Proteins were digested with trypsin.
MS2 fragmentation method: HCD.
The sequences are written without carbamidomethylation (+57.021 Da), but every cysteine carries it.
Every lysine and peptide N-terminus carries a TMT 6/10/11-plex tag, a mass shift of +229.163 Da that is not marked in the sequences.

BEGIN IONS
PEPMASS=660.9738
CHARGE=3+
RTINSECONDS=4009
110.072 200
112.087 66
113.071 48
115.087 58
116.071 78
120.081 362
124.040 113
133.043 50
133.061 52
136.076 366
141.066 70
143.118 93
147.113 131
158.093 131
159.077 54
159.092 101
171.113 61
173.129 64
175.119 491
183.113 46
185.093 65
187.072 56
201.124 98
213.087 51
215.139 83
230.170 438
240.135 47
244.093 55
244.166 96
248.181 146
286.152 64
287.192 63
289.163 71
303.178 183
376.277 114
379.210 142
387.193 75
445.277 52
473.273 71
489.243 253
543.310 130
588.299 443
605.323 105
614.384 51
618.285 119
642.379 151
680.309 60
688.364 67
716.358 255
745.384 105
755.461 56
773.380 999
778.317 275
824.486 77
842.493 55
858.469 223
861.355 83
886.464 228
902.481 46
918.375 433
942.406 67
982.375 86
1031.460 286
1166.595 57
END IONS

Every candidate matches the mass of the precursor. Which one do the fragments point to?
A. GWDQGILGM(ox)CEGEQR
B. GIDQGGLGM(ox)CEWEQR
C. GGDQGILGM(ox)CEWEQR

Selected: A, GWDQGILGM(ox)CEGEQR. Matched b and y ions stand at 12 for A, 3 for B and 3 for C.

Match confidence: 0.99
Ion assignments: 112.087 = immonium R-NH3 | 133.043 = immonium C(cam) | 143.118 = internal GI-CO | 158.093 = y1-NH3 | 159.077 = internal EG-CO | 159.092 = immonium W | 171.113 = internal GI | 175.119 = y1 | 187.072 = internal EG | 230.170 = cleaved tag | 244.093 = internal DQ | 286.152 = y2-NH3 | 287.192 = b1 | 303.178 = y2 | 445.277 = a2 | 473.273 = b2 | 489.243 = y4 | 588.299 = b3 | 618.285 = y5 | 688.364 = a4 | 716.358 = b4 | 745.384 = a5 | 773.380 = b5 | 778.317 = y6 | 858.469 = a6 | 861.355 = y7-CH4SO | 886.464 = b6 | 918.375 = y8-CH4SO | 982.375 = y8 | 1031.460 = y9-CH4SO